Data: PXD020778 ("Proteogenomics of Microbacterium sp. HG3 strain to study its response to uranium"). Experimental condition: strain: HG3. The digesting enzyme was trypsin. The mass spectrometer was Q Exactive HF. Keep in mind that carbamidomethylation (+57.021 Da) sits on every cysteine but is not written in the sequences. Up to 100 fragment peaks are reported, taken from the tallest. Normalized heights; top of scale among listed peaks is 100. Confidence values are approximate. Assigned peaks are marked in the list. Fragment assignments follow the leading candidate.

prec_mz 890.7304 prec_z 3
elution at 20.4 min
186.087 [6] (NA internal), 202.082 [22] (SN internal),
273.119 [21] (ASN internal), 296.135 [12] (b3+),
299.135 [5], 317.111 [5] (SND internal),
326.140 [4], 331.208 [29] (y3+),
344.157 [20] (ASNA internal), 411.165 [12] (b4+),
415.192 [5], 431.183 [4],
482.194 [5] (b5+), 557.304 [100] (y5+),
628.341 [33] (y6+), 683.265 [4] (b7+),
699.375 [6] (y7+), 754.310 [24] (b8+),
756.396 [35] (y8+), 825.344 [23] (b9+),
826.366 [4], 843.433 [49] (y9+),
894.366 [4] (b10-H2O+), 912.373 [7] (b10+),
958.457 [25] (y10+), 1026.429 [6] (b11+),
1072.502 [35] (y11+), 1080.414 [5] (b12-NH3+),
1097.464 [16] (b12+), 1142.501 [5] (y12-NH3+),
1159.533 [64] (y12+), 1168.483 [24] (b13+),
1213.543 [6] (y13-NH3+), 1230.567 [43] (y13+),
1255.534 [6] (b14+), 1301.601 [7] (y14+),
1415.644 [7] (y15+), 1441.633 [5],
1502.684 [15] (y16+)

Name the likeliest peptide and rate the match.
TGHDASNAASNAASNAASNDSGAAPEGVR
Certainty: very high, 99%
Alternative assignments: none close

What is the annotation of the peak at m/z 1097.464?
At m/z 1097.464 the ion is b12+, which denotes the first 12 residues (TGHDASNAASNA), charge 1+.

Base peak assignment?
The signal at m/z 557.304 corresponds to y5+, namely the last 5 residues (PEGVR), charge 1+.

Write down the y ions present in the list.
y3, y5, y6, y7, y8, y9, y10, y11, y12, y13, y14, y15 and y16.